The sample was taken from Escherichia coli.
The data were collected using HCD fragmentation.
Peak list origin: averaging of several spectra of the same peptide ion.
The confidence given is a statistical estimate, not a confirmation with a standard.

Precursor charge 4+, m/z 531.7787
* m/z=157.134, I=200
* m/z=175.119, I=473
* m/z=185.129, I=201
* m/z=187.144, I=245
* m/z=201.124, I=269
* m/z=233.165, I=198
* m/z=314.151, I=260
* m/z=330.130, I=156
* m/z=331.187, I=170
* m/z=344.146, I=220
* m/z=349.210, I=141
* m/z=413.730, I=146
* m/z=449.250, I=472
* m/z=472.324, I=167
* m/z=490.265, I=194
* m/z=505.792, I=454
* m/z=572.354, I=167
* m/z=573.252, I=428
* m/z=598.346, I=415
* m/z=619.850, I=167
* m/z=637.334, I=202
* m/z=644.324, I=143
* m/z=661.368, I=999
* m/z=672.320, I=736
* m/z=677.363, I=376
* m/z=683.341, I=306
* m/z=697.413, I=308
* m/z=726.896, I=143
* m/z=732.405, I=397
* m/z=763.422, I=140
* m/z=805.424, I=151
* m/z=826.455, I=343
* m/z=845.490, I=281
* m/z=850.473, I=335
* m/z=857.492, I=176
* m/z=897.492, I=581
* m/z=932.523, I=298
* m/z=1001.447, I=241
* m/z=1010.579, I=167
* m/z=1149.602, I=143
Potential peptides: {"KEEDAVVDDLLAEVSHAKR": "high, 99%"}
Molecular formula: C90H150N26O33; Calculated monoisotopic mass: 2123.0859 Da; Intensity explained: 56%
Annotation:
* 672.320 = b6
* 897.492 = y8
* 175.119 = y1
* 449.250 = y8(2+)
* 505.792 = y9(2+)
* 573.252 = b5
* 598.346 = y5
* 677.363 = y12(2+)
* 826.455 = y7
* 697.413 = y6
* 1001.447 = b9
* 344.146 = internal DDL
* 185.129 = internal LA
* 157.134 = internal LA-28
* 1010.579 = y9
* 619.850 = y11(2+)
* 330.130 = internal VDD
* 413.730 = y7(2+)
* 644.324 = a6
* 726.896 = y13(2+)
* 349.210 = y6(2+)